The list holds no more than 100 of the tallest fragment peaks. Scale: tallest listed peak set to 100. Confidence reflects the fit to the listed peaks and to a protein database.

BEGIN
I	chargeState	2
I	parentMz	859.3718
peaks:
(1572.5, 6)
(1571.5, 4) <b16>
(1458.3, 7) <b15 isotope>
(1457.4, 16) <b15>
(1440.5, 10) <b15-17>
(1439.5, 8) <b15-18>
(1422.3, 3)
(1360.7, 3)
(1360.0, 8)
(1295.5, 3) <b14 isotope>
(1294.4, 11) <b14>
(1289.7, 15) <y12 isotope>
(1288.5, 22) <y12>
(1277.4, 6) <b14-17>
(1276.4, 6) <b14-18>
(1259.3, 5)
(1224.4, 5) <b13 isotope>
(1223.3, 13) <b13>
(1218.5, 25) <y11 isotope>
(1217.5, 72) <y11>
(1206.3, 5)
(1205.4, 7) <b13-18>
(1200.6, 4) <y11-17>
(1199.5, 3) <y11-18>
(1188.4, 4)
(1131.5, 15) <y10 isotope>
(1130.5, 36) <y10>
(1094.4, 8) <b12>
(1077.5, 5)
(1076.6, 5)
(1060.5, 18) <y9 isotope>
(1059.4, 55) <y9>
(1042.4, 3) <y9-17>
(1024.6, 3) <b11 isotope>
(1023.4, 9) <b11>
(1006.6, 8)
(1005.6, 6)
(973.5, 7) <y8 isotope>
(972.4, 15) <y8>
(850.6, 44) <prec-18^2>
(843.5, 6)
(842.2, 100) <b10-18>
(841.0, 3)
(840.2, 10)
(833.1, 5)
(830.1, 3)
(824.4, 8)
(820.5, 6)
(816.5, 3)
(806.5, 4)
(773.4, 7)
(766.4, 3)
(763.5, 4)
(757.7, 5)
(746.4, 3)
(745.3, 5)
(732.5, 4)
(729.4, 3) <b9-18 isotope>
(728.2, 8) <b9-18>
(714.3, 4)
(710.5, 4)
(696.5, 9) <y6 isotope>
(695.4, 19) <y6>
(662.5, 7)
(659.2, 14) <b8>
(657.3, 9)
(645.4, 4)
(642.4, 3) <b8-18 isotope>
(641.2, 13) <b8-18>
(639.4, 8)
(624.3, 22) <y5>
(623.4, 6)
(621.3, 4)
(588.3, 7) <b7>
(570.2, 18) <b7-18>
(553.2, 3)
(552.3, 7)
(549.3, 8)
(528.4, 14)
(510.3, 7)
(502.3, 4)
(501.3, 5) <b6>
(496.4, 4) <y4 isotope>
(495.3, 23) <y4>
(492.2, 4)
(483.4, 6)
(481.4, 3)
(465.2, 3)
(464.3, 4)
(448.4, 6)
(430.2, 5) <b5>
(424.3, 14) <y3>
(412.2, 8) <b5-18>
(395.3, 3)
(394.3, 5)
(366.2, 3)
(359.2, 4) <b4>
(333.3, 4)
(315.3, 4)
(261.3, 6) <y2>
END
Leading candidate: GEGDAASASNYAEAYNK (secure, 99%)
Mods: none
Formula: C71H104N20O30
Theoretical neutral mass: 1716.7227 Da
Share of listed intensity explained: 73%
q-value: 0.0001
Neutral mass: 1716.729 Da
Residues the ladder does not order: G1-D4, N10-Y11

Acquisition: Organisms in this study: Bathymodiolus thermophilus and Bathymodiolus azoricus. Sample details: material: gill tissue. Protease used: trypsin. Expect fragment mass errors of up to 0.5 m/z.